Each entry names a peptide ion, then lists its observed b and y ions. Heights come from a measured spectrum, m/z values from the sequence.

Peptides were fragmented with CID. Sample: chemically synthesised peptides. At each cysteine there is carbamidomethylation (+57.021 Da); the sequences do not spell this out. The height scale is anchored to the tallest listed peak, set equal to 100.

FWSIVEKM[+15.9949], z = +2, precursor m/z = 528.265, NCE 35
166.053	4	y1
294.148	7	y2
334.155	57	b2
421.187	8	b3
423.191	11	y3
445.742	1	b7++
454.731	3	y7++
522.259	14	y4
633.340	3	b5
635.343	13	y5
722.375	100	y6
762.382	3	b6
890.477	7	b7
908.455	3	y7

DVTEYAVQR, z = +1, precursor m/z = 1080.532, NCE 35
402.246	2	y3
445.193	2	b4
473.283	3	y4
608.256	2	b5
636.346	42	y5
679.293	8	b6
765.389	3	y6
778.362	3	b7
866.437	4	y7
965.505	100	y8

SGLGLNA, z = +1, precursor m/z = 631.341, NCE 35
204.098	3	y2
258.145	6	b3
315.166	12	b4
317.182	6	y3
374.203	13	y4
428.250	100	b5
487.287	15	y5
542.293	49	b6
544.309	1	y6

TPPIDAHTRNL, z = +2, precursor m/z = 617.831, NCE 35
199.108	9	b2
296.160	6	b3
402.246	9	y3
409.245	11	b4
413.712	45	y7++
470.254	13	y8++
495.262	13	b9++
503.294	40	y4
518.780	100	y9++
524.271	17	b5
552.283	34	b10++
567.307	43	y10++
595.309	62	b6
640.353	19	y5
711.390	77	y6
732.367	4	b7
826.417	17	y7
833.415	4	b8
939.501	13	y8
989.516	2	b9
1036.553	57	y9

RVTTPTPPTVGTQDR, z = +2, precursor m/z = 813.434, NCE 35
458.272	12	b4
485.751	19	y9++
576.274	8	y5
584.801	8	y11++
604.835	4	b12++
635.325	8	y12++
656.373	46	b6
675.342	8	y6
685.849	8	y13++
726.378	8	b14++
776.390	4	y7
873.442	8	y8
951.526	15	b9
970.495	42	y9
1050.594	27	b10
1107.616	12	b11
1168.596	42	y11
1208.663	12	b12
1269.643	8	y12
1336.722	8	b13
1370.691	19	y13
1451.749	100	b14
1469.759	23	y14

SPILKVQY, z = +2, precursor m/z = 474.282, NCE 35
182.081	28	y1
185.092	13	b2
298.176	23	b3
310.140	3	y2
325.697	100	y5++
382.239	34	y6++
383.745	20	b7++
409.208	6	y3
411.260	44	b4
430.766	45	y7++
537.303	37	y4
539.355	6	b5
638.424	10	b6
650.387	59	y5
763.471	34	y6
766.482	51	b7

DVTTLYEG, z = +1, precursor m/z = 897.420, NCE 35
316.150	1	b3
368.145	4	y3
481.229	3	y4
530.282	39	b5
582.277	6	y5
683.325	11	y6
693.345	68	b6
782.393	55	y7
822.388	100	b7

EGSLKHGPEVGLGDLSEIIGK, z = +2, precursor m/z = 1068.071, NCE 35
430.302	5	y4
515.282	3	b5
517.767	3	b10++
522.800	3	y10++
546.278	3	b11++
551.311	5	y11++
559.345	8	y5
602.820	3	b12++
631.330	5	b13++
646.377	8	y6
652.341	5	b6
688.844	5	b14++
709.363	13	b7
713.893	5	y14++
742.404	5	y15++
745.386	8	b15++
759.461	38	y7
788.902	10	b16++
806.416	8	b8
810.933	31	y16++
853.423	15	b17++
874.488	28	y8
909.965	38	b18++
931.509	28	y9
935.458	13	b9
966.507	49	b19++
975.039	26	y19++
995.018	33	b20++
1003.549	100	y20++
1034.526	36	b10
1044.594	13	y10
1091.548	3	b11
1101.615	33	y11
1200.683	26	y12
1204.632	15	b12
1261.654	5	b13
1329.726	8	y13
1376.680	28	b14
1426.779	28	y14
1483.800	77	y15
1489.765	10	b15
1620.859	67	y16
1705.839	10	b17
1818.923	13	b18
1932.007	5	b19
1989.029	3	b20

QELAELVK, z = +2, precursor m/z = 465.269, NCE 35
147.113	12	y1
246.181	12	y2
336.718	25	y6++
359.265	88	y3
488.308	100	y4
559.345	75	y5
672.429	50	y6

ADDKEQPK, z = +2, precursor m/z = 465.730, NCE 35
147.113	5	y1
187.071	4	b2
215.600	3	b4++
244.166	20	y2
302.098	7	b3
315.184	10	y5++
344.151	4	b6++
372.224	100	y3
430.193	19	b4
501.267	21	y4
559.236	7	b5
629.362	12	y5
687.294	11	b6
744.389	7	y6
784.347	7	b7